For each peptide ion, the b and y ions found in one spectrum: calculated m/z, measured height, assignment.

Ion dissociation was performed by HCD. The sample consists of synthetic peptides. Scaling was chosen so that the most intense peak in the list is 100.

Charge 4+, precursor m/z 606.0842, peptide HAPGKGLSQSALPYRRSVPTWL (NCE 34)
132.102 41 y1
209.103 100 b2
246.140 4 b5++
318.181 7 y2
363.178 7 b4
516.282 9 y4
548.294 9 b6
615.350 6 y5
687.053 12 y18+++
694.396 10 y11++
702.052 7 b20+++
702.382 7 y6
706.060 9 y19+++
729.914 12 y12++
738.411 53 y20+++
762.090 8 y21+++
773.430 54 y13++
837.460 27 y14++
880.976 68 y15++
937.518 15 y16++
966.029 55 y17++
1030.076 9 y18++
1058.587 22 y19++

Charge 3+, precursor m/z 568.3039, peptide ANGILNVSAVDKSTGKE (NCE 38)
148.060 84 y1
186.087 71 b2
243.109 93 b3
276.155 23 y2
333.177 22 y3
356.193 15 b4
434.225 18 y4
511.262 22 y10++
521.257 42 y5
560.796 22 y11++
617.817 17 y12++
635.344 10 b13++
649.352 45 y6
674.359 10 y13++
764.378 52 y7
863.447 41 y8
934.484 39 y9
1021.516 100 y10
1120.584 16 y11
1234.627 10 y12

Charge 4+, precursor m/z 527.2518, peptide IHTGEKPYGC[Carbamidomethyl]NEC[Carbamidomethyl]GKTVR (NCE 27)
175.119 1 y1
251.150 28 b2
274.187 1 y2
352.198 3 b3
360.695 4 y6++
375.171 1 y9+++
375.235 3 y3
382.208 1 b7++
425.216 1 y7++
480.883 13 y12+++
482.237 2 y8++
492.251 1 b9++
503.330 1 y4
523.582 3 y13+++
538.262 3 b5
560.352 3 y5
562.253 1 y9++
566.596 1 y14+++
572.266 1 b10++
585.603 14 y15+++
590.763 7 y10++
619.286 100 y16+++
629.288 1 b11++
664.972 6 y17+++
666.357 2 b6
672.295 6 y11++
693.809 2 b12++
720.382 2 y6
720.822 16 y12++
784.869 1 y13++
849.425 1 y7

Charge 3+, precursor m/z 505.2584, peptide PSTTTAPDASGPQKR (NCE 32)
175.119 11 y1
185.092 34 b2
286.140 12 b3
336.693 11 y6++
372.212 12 y7++
478.251 100 y9++
513.770 24 y10++
564.294 19 y11++
585.347 26 y5
614.818 20 y12++
665.341 24 y13++
672.379 27 y6
708.857 34 y14++
858.443 16 y8
955.496 69 y9

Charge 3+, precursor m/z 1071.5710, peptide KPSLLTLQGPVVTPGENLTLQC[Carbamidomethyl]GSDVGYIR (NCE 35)
175.119 55 y1
226.155 23 b2
288.203 16 y2
426.271 8 b4
451.266 8 y3
508.288 61 y4
539.355 12 b5
607.356 100 y5
640.403 12 b6
722.383 15 y6
753.487 33 b7
809.415 8 y7
866.437 56 y8
881.545 44 b8
938.567 41 b9
939.954 18 y17++
1026.467 81 y9
1040.012 8 y19++
1134.688 21 b11
1154.526 63 y10
1233.757 21 b12
1267.610 48 y11
1334.804 41 b13
1368.658 52 y12
1481.742 13 y13
1595.785 12 y14
1878.901 14 y17

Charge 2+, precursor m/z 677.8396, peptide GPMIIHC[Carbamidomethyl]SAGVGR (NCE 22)
155.081 2 b2
175.119 4 y1
232.140 13 y2
286.122 19 b3
331.209 3 y3
388.230 8 y4
399.206 38 b4
422.198 12 y8++
459.267 5 y5
478.740 15 y9++
512.290 37 b5
535.282 25 y10++
546.299 16 y6
600.802 14 y11++
649.349 38 b6
706.330 45 y7
809.380 11 b7
843.389 100 y8
896.412 4 b8
956.473 59 y9
967.449 7 b9
1069.557 11 y10
1123.539 9 b11
1200.598 4 y11

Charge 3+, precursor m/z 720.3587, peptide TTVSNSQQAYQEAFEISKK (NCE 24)
147.113 6 y1
203.103 35 b2
302.171 4 b3
362.240 3 y3
389.203 3 b4
621.822 4 y10++
657.340 4 y11++
721.370 32 y12++
785.399 8 y13++
822.472 7 y7
828.915 20 y14++
846.395 7 b8
885.936 27 y15++
917.432 4 b9
929.453 100 y16++
978.987 75 y17++
1029.510 7 y18++
1079.573 5 y9

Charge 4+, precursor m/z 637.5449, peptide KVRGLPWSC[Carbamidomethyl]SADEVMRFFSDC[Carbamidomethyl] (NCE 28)
179.048 100 y1
294.075 26 y2
326.219 3 b6++
381.107 11 y3
419.258 8 b7++
462.774 10 b8++
542.790 10 b9++
554.377 12 b5
586.306 15 b10++
621.824 19 b11++
624.978 31 b16+++
674.001 26 b17+++
679.338 31 b12++
723.024 8 b18+++
743.859 32 b13++
752.035 9 b19+++
790.377 29 b20+++
793.393 12 b14++
831.345 5 y6
837.509 5 b7
924.541 4 b8
936.964 8 b16++
962.386 15 y7
1010.498 14 b17++
1061.454 3 y8
1084.572 6 b9

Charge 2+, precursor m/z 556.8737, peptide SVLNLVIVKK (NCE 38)
147.113 24 y1
187.108 100 b2
275.208 58 y2
300.192 12 b3
374.276 45 y3
407.281 3 y7++
414.235 8 b4
463.823 6 y8++
487.360 45 y4
527.319 9 b5
586.429 42 y5
626.387 2 b6
699.513 34 y6
813.556 58 y7
926.640 49 y8

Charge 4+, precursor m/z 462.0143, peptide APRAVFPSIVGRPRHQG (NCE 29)
169.097 2 b2
204.098 1 y2
248.156 2 b5++
321.690 3 b6++
325.198 1 b3
341.157 2 y3
370.216 2 b7++
396.235 4 b4
401.895 27 y11+++
404.220 2 y7++
453.754 16 y8++
495.304 35 b5
510.297 18 y9++
553.812 51 y10++
592.004 7 y16+++
602.339 100 y11++
642.372 28 b6
675.873 5 y12++
826.457 2 b8

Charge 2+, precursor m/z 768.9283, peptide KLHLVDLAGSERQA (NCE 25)
242.186 5 b2
374.215 7 y3
379.245 21 b3
492.329 22 b4
590.289 4 y5
591.398 22 b5
647.311 24 y6
648.339 100 y12++
660.375 9 b12++
704.881 23 y13++
706.425 19 b6
718.348 20 y7
724.404 9 b13++
819.509 12 b7
831.432 31 y8
890.546 11 b8
946.459 41 y9
1045.527 47 y10
1158.611 23 y11
1295.670 5 y12

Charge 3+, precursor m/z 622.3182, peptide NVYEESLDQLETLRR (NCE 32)
175.119 8 y1
214.119 14 b2
377.182 3 b3
458.272 19 y7++
506.225 1 b4
515.786 3 y8++
545.352 2 y4
572.328 2 y9++
615.844 13 y10++
680.365 20 y11++
744.886 27 y12++
826.418 100 y13++
875.952 1 y14++
915.537 2 y7
1030.564 2 y8

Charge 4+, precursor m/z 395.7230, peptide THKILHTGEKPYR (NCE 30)
175.119 29 y1
218.121 47 y3++
239.114 49 b2
338.182 35 y2
375.201 18 y6++
425.725 47 y7++
435.235 100 y3
493.612 12 y12+++
494.254 26 y8++
550.796 9 y9++
563.330 13 y4
749.394 9 y6
850.442 9 y7